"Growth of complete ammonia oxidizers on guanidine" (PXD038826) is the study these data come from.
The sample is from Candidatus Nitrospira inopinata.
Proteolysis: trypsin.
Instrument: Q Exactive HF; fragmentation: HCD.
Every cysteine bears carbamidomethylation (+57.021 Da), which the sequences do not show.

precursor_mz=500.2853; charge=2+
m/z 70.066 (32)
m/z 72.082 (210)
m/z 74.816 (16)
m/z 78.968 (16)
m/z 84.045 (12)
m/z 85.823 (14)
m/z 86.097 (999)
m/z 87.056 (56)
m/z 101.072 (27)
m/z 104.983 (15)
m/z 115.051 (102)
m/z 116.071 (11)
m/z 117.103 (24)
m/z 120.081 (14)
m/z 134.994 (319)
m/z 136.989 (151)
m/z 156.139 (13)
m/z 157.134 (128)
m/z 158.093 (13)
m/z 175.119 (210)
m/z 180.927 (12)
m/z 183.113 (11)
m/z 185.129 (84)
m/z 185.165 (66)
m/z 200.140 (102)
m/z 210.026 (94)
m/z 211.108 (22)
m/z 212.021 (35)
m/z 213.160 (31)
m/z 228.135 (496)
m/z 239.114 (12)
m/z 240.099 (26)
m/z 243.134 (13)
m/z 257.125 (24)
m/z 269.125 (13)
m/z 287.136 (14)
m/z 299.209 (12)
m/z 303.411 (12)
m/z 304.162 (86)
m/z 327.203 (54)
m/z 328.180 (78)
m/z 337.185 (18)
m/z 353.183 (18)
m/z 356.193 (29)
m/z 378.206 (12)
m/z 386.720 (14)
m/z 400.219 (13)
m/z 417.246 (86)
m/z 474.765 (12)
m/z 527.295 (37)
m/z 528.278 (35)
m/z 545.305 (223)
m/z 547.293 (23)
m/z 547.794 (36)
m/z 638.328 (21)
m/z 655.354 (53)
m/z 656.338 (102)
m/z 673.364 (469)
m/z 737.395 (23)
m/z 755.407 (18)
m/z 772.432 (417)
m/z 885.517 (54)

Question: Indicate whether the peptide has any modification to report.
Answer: Yes, specifically carbamylation on the N-terminus.

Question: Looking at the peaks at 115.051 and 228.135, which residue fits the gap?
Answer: The interval measures 113.084 and matches leucine or isoleucine (L/I), residue mass 113.084.

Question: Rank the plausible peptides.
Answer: (+43.01)-AIVQQLER 85% or other 15%

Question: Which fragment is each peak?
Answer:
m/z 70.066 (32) [unknown]
m/z 72.082 (210) [imm. V]
m/z 74.816 (16) [unknown]
m/z 78.968 (16) [unknown]
m/z 84.045 (12) [imm. E-H2O]
m/z 85.823 (14) [unknown]
m/z 86.097 (999) [imm. L/I]
m/z 87.056 (56) [a1]
m/z 101.072 (27) [imm. Q]
m/z 104.983 (15) [unknown]
m/z 115.051 (102) [b1]
m/z 116.071 (11) [unknown]
m/z 117.103 (24) [unknown]
m/z 120.081 (14) [unknown]
m/z 134.994 (319) [unknown]
m/z 136.989 (151) [unknown]
m/z 156.139 (13) [unknown]
m/z 157.134 (128) [unknown]
m/z 158.093 (13) [y1-NH3]
m/z 175.119 (210) [y1]
m/z 180.927 (12) [unknown]
m/z 183.113 (11) [unknown]
m/z 185.129 (84) [unknown]
m/z 185.165 (66) [int. IV-CO]
m/z 200.140 (102) [a2]
m/z 210.026 (94) [unknown]
m/z 211.108 (22) [unknown]
m/z 212.021 (35) [unknown]
m/z 213.160 (31) [int. IV]
m/z 228.135 (496) [b2]
m/z 239.114 (12) [unknown]
m/z 240.099 (26) [unknown]
m/z 243.134 (13) [int. LE]
m/z 257.125 (24) [int. QQ]
m/z 269.125 (13) [unknown]
m/z 287.136 (14) [y2-NH3]
m/z 299.209 (12) [a3]
m/z 303.411 (12) [unknown]
m/z 304.162 (86) [y2]
m/z 327.203 (54) [b3]
m/z 328.180 (78) [y5-H2O 2+]
m/z 337.185 (18) [y5 2+]
m/z 353.183 (18) [unknown]
m/z 356.193 (29) [int. VQQ]
m/z 378.206 (12) [y6-NH3 2+]
m/z 386.720 (14) [y6 2+]
m/z 400.219 (13) [y3-NH3]
m/z 417.246 (86) [y3]
m/z 474.765 (12) [unknown]
m/z 527.295 (37) [y4-H2O]
m/z 528.278 (35) [y4-NH3]
m/z 545.305 (223) [y4]
m/z 547.293 (23) [unknown]
m/z 547.794 (36) [unknown]
m/z 638.328 (21) [unknown]
m/z 655.354 (53) [y5-H2O]
m/z 656.338 (102) [y5-NH3]
m/z 673.364 (469) [y5]
m/z 737.395 (23) [unknown]
m/z 755.407 (18) [y6-NH3]
m/z 772.432 (417) [y6]
m/z 885.517 (54) [y7]

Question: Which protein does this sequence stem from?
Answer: Histone deacetylase domain-containing protein (NITINOP_3275, A0A0S4KV17), residues 30 to 37.

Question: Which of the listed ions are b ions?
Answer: b1, b2 and b3.

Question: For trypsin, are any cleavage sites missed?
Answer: Missed sites: 0.

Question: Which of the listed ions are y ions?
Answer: y1, y2, y3, y4, y5, y6 and y7.